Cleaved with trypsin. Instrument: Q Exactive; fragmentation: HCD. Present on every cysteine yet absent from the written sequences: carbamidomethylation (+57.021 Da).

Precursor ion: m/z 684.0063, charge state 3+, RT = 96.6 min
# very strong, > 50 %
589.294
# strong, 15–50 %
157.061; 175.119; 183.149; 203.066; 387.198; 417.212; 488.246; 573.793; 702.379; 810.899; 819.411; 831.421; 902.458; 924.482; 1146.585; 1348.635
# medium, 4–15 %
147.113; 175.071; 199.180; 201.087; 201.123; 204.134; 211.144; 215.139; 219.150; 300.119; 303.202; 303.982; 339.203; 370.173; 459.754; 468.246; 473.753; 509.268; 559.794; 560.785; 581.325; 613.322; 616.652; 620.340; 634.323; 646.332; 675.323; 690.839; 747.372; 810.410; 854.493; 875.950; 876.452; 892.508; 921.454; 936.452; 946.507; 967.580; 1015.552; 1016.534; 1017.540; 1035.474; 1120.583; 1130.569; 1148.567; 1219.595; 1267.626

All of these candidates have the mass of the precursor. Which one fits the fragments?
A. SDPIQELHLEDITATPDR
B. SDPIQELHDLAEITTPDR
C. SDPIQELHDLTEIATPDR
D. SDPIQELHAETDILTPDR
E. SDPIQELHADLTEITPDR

It's B: SDPIQELHDLAEITTPDR. How many b and y ions match? 11 for A, 20 for B, 15 for C, 11 for D and 13 for E.

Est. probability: 0.99
Peak assignments: y1 175.12, y3 387.20, y4 488.25, y5 589.29, y6 702.38, y7 831.42, y8 902.46, y9 1015.55, y10 1130.57, y11 1267.63, y11^2+ 634.32, y14^2+ 819.41, y15^2+ 875.95, y16^2+ 924.48, y16^3+ 616.65, b2 203.07, b3 300.12, b9 1035.47, b10 1148.57, b11 1219.60, b12 1348.64, y3-NH3 370.17, y14-H2O^2+ 810.41, y14-NH3^2+ 810.90, a2 175.07, int(PI-CO) 183.15, int(AE) 201.09, int(PI) 211.14, int(IT) 215.14, int(PIQ) 339.20, int(PIQE) 468.25, int(PIQEL) 581.33, y15^2+ iso1 876.45